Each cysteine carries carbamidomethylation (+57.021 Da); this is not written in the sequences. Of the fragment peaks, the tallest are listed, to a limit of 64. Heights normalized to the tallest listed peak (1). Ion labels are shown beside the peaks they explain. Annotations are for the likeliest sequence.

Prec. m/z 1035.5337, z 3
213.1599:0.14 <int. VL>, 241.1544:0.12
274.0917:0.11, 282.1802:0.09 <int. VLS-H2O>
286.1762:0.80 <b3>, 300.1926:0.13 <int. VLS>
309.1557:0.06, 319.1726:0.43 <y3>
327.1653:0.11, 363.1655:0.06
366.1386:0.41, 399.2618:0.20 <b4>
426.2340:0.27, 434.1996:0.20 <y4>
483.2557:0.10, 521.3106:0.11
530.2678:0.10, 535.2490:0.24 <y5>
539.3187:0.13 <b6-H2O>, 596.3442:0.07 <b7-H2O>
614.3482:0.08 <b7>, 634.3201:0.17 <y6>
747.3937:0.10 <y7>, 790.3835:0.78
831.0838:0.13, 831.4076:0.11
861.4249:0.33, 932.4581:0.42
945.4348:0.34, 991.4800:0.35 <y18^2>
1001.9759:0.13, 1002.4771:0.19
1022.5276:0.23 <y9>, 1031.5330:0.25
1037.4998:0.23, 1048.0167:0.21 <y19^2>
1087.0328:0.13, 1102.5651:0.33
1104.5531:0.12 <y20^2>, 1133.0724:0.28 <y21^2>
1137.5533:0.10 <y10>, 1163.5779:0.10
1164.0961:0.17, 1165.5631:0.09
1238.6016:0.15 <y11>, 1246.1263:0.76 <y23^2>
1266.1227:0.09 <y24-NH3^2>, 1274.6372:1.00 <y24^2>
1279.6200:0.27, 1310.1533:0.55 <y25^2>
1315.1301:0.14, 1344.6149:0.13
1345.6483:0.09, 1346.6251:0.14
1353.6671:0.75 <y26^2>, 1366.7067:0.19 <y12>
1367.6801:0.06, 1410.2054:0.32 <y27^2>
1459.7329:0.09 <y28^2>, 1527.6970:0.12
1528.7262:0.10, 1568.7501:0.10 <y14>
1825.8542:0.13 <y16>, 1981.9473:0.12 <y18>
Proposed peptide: SVVLSAGPEGLLGVEQSDKTDQFLVTDSGR
Match probability: 99%
PTMs: none
Explained intensity: 57%
Backbone bonds with an ion: 21 of 29
From protein: Nucleolar protein 11 (NOL11, Q9H8H0)
Taxon: Homo sapiens

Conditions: Biological source: Homo sapiens. Sample conditions: material: peripheral blood mononuclear cell nuclear extract; treatment: none (nuclear proteome); extract: nuclear extract, FASP digest; method: label-free, SAX fractionation; fraction: SAX pH 3. Fragmentation: HCD.